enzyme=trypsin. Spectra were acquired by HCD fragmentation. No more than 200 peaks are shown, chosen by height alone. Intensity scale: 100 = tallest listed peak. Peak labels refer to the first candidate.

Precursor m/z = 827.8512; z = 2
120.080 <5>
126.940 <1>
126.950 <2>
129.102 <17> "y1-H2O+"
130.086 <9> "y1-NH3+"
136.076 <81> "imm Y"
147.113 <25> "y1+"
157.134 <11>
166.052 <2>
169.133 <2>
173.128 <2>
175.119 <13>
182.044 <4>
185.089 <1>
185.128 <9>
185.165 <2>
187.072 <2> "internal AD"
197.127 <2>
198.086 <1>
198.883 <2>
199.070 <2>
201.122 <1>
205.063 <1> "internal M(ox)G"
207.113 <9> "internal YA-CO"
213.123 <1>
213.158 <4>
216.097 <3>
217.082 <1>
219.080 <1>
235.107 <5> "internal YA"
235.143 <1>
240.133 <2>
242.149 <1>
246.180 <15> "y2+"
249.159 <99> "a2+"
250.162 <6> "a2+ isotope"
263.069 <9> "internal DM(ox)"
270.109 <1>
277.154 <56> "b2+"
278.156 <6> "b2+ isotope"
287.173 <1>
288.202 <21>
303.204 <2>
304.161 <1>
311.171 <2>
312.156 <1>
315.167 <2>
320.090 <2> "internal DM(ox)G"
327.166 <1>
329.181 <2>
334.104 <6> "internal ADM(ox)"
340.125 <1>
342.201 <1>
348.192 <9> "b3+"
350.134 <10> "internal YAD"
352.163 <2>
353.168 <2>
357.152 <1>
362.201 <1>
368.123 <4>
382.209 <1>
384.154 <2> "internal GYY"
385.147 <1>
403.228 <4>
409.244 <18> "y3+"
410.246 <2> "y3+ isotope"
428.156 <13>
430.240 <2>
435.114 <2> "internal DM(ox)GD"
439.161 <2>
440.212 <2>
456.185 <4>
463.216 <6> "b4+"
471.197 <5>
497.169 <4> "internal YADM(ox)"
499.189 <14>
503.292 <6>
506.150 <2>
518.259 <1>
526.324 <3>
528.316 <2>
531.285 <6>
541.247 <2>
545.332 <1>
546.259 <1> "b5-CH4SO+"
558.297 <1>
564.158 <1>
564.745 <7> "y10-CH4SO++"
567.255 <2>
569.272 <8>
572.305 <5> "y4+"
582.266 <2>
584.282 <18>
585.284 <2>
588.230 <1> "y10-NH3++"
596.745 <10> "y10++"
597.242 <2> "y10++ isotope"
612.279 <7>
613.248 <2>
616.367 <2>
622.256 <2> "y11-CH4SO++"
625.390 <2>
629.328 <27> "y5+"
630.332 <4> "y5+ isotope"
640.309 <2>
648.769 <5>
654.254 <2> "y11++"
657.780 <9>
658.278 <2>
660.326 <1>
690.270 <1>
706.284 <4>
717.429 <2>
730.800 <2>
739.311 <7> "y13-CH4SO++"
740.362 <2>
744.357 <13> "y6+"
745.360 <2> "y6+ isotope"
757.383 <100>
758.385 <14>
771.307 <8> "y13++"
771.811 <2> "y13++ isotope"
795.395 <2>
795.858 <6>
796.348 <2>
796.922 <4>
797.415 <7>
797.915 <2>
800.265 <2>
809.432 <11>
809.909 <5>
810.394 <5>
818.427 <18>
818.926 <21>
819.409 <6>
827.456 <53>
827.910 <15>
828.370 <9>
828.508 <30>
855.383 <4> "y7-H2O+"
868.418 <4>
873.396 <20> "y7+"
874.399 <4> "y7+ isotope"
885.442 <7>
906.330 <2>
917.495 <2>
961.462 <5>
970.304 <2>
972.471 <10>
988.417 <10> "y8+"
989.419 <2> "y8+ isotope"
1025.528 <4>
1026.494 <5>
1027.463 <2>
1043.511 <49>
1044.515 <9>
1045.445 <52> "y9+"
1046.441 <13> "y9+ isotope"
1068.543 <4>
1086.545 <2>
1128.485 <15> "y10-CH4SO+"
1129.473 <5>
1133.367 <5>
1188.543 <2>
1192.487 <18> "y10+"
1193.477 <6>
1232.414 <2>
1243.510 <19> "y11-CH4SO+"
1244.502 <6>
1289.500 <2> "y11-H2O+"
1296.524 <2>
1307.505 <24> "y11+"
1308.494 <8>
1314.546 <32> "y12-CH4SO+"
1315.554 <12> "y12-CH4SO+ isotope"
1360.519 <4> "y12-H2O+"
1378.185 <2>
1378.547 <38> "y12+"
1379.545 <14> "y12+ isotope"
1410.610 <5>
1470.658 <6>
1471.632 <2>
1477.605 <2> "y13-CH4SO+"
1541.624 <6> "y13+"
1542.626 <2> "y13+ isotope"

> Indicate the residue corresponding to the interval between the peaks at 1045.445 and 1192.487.
Measured gap 147.042 versus residue mass 147.035: a match to methionine (M) with oxidation.

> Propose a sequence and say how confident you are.
IYADM(ox)GDEDGYYVK (99%)

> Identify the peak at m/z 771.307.
At m/z 771.307: y13++, corresponding to the last 13 residues (YADMGDEDGYYVK), charge 2+.

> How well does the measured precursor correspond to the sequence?
Referenced to the computed m/z of 827.8507, the error is +0.6 ppm.

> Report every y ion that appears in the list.
y1, y2, y3, y4, y5, y6, y7, y8, y9, y10, y11, y12 and y13.

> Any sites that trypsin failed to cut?
Count: 0.